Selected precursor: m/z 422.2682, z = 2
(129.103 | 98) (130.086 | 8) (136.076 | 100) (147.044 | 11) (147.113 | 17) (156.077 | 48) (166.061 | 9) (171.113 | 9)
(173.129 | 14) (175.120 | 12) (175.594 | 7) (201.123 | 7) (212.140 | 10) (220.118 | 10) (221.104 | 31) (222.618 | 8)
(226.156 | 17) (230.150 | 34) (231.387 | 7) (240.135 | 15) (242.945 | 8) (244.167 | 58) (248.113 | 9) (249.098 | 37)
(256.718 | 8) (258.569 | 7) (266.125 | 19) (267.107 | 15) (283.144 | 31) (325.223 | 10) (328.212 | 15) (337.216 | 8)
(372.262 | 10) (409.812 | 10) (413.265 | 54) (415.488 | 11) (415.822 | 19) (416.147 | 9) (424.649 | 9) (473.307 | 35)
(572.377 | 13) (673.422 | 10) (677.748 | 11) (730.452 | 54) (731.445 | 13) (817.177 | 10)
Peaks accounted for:
147.11: y1 +K
244.17: y2 +P
372.26: y3 +K
473.31: y4 +T
572.38: y5 +V
673.42: y6 +T
337.22: y6^2
730.45: y7 +G
171.11: b2 +IG
129.10: y1-18
130.09: y1-17
226.16: y2-18
328.21: y6-18^2
413.27: p-18^2
Proposed peptide: IGTVTKPK 0.99
Modifications: none
Calculated monoisotopic mass: 842.5226 Da
Intensity explained: 42%
Taxon: Dictyostelium discoideum

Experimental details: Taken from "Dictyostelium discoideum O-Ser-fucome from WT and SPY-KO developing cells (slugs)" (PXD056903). This one is from Dictyostelium discoideum. Sample details: strain: AX3; genotype: wild type; treatment: immunoprecipitation with anti-O-Ser-fucose antibody; extract: anti-FOS immunoprecipitate. Digestion was done with trypsin. Note that the data were acquired on Q Exactive Plus with HCD fragmentation.